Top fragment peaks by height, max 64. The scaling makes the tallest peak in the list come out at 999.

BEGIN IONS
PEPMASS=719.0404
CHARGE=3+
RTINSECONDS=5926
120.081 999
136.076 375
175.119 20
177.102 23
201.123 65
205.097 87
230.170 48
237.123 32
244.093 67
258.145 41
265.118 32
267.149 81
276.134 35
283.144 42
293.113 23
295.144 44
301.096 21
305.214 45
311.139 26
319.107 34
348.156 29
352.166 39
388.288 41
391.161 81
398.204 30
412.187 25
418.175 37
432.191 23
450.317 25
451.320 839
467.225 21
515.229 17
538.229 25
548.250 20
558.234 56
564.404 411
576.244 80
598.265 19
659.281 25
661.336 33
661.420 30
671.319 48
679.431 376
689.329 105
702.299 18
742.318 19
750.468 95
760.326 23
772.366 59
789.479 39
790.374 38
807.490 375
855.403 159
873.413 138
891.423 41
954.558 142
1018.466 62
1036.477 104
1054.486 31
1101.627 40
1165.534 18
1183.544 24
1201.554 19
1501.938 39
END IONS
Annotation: 451.320: y1, 564.404: y2, 679.431: y3, 750.468: y4, 807.490: y5, 954.558: y6, 1101.627: y7, 258.145: b3, 418.175: b4, 576.244: b6, 689.329: b7, 790.374: b8, 891.423: b9, 1054.486: b10, 1201.554: b11, 661.420: y3-18, 789.479: y5-18, 558.234: b6-18, 671.319: b7-18, 772.366: b8-18, 873.413: b9-18, 1036.477: b10-18, 1183.544: b11-18, 548.250: a6, 661.336: a7, 177.102: internal FG-28, 205.097: internal FG, 237.123: internal TY-28, 244.093: internal GAD, 265.118: internal TY, 267.149: internal FF-28, 276.134: internal FGA, 283.144: internal YF-28, 295.144: internal FF, 301.096: internal C(+57.02)SA-18, 311.139: internal YF, 319.107: internal C(+57.02)SA, 352.166: internal FFG, 391.161: internal FGAD, 412.187: internal TYF, 432.191: internal LC(+57.02)SA, 515.229: internal YFFG, 120.081: immonium F, 136.076: immonium Y, 305.214: tag ion
Candidates: {"SGLC(+57.02)SALTTYFFGADLK(+304.21)": 0.99}
Elemental formula: C92[13C]7H152N20[15N]2O29S; Calculated mass: 2154.0992 Da; Bonds covered: 13 of 16; Measured neutral mass: 2154.099 Da; Stretches of unproven order: S1-L3, S5-A6

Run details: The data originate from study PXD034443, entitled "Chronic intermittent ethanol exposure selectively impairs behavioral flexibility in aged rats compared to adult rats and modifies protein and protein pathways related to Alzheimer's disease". The sample under study is from Rattus norvegicus. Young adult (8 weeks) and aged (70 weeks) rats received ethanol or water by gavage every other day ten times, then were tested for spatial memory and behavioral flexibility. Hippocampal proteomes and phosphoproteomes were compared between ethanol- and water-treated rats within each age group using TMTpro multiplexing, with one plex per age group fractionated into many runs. Conditions of this sample: material: hippocampus; time: young adult (8 weeks old at start); tmt mix: ethanol gavage and water gavage rats; fraction: 12. Proteolysis: trypsin. The instrument used was Q Exactive HF.